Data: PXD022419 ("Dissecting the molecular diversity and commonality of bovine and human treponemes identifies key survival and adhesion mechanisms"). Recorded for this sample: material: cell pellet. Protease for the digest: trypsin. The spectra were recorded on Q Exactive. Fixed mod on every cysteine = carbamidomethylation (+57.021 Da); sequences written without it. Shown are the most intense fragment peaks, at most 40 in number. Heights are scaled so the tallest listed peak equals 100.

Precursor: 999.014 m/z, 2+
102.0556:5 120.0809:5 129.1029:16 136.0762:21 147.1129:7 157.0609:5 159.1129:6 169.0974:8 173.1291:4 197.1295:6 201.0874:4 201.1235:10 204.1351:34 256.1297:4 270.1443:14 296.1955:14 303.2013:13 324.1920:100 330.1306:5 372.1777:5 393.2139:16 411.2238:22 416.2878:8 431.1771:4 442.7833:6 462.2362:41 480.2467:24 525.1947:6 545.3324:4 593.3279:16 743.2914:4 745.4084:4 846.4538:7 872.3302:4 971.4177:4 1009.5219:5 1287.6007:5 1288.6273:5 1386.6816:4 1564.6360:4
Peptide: (pyro)-QIVSSLVDYYTAEELVGK (prob. 0.99)
Monoisotopic mass: 1996.0041 Da
Intensity explained: 76%
Bond coverage: 12 of 17
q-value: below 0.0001
Neutral mass: 1996.013 Da
Order not fixed by the main ion series: Q1-V3, S5-L6, D8-Y9, A12-E13
Matched peaks:
| m/z | ion |
|---|---|
| 102.06 | Imm-E |
| 129.10 | y1-H2O |
| 136.08 | Imm-Y |
| 147.11 | y1 |
| 173.13 | internal SL-CO |
| 197.13 | a2 |
| 201.09 | internal AE |
| 201.12 | internal SL |
| 204.14 | y2 |
| 296.20 | a3 |
| 303.20 | y3 |
| 324.19 | b3 |
| 330.13 | internal AEE |
| 372.18 | internal EEL |
| 393.21 | b4-H2O |
| 411.22 | b4 |
| 416.29 | y4 |
| 431.18 | internal TAEE |
| 480.25 | b5-H2O |
| 545.33 | y5 |
| 593.33 | b6-H2O |
| 745.41 | y7 |
| 846.45 | y8 |
| 1009.52 | y9 |
| 1287.60 | y11 |
| 1386.68 | y12 |